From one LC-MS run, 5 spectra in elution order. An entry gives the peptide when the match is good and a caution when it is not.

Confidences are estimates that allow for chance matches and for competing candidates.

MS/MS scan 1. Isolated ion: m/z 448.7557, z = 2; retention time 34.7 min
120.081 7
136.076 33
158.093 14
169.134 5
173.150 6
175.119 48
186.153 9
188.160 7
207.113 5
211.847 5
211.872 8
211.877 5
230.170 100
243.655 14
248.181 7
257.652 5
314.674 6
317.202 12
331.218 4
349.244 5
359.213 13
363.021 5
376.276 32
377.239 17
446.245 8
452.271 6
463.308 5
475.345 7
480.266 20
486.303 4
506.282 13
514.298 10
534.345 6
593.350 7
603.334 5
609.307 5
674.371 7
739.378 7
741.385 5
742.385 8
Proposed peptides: unassigned

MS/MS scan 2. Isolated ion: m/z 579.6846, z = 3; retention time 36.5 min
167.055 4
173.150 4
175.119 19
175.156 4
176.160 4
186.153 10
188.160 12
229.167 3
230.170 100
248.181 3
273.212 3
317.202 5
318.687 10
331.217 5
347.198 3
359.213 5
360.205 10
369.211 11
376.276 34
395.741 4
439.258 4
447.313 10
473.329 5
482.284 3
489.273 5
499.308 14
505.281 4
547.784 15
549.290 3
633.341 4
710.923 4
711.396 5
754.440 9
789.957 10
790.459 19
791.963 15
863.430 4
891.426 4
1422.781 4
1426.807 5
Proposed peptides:
1. [TMT6plex]-SSTQEEIK[TMT6plex]K[TMT6plex], probability 80%
Marked peaks: 230.170 -> tag ion | 317.202 -> b1 | 376.276 -> y1 | 505.281 -> b3 | 633.341 -> b4 | 710.923 -> y8(2+) | 863.430 -> a6 | 891.426 -> b6

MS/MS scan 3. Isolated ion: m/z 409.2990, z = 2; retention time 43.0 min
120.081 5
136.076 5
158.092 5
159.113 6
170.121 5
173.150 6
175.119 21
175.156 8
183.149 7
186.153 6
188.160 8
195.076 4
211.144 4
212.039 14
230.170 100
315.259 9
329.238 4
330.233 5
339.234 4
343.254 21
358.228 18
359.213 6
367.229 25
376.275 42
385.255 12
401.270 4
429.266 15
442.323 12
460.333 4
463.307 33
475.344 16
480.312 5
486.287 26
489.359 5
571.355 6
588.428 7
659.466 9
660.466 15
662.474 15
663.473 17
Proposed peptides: no reliable match

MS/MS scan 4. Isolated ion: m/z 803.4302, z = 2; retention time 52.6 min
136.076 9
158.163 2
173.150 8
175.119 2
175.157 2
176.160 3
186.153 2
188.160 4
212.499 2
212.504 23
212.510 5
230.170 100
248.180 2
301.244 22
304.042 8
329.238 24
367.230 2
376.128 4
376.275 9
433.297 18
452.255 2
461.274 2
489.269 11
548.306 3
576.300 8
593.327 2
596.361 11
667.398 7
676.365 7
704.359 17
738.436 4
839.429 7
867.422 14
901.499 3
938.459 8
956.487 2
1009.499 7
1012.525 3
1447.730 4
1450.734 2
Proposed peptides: unassigned

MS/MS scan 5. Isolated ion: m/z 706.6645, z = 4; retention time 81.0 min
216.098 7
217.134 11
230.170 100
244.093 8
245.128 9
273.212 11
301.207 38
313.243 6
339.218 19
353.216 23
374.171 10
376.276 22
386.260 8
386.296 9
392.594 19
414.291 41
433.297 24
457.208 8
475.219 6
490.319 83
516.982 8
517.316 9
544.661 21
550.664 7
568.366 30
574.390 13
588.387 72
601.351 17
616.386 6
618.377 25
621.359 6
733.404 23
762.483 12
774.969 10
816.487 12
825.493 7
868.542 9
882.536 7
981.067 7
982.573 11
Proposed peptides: unidentified

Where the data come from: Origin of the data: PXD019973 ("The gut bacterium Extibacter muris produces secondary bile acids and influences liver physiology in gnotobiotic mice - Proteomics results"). The biological material was derived from Mus musculus. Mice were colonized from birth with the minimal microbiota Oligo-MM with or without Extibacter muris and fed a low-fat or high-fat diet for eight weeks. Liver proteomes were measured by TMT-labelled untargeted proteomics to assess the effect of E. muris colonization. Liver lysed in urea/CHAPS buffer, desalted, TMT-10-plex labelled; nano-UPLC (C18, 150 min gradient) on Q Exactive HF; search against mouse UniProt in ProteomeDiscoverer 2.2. Sample conditions: material: liver. The proteins had been digested by trypsin. Which instrument? Q Exactive HF.